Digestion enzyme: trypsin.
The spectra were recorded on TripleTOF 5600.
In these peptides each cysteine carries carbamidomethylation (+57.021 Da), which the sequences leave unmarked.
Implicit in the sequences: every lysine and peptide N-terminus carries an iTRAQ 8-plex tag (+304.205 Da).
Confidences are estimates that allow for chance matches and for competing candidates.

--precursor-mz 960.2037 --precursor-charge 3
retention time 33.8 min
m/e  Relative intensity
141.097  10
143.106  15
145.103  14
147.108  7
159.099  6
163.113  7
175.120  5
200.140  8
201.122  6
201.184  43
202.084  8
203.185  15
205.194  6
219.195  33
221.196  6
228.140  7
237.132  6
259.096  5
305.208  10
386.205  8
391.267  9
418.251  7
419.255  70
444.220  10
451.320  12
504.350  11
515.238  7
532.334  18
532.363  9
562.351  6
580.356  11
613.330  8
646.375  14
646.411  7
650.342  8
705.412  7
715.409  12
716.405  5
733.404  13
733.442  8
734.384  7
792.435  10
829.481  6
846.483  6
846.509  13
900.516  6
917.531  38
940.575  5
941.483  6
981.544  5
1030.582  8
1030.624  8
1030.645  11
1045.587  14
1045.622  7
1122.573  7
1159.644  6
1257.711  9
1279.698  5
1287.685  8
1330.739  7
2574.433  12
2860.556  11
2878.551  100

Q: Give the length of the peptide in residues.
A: Peptide length = 20 residues.

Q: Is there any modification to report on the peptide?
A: No, none.

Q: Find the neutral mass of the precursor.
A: In daltons, 2877.589, from (m/z − 1.00728) × 3.

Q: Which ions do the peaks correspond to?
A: a1 at 391.267, b1 at 419.255, y1 at 451.320, a2 at 504.350, b2 at 532.334, y2-H2O at 562.351, y2 at 580.356, b3 at 646.375, a4 at 705.412, b4-H2O at 715.409, b4 at 733.404, y4 at 792.435, b5-NH3 at 829.481, b5 at 846.509, b6-NH3 at 900.516, b6 at 917.531, y14^2+ at 981.544, b7 at 1030.624, y6 at 1045.587, y7 at 1159.644

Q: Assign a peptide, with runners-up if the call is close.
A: NINSLALFSNIEVNPRPDEK - 99%

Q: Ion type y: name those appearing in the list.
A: y1, y2, y4, y6, y7 and y14.

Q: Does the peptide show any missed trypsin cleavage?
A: No missed cleavages.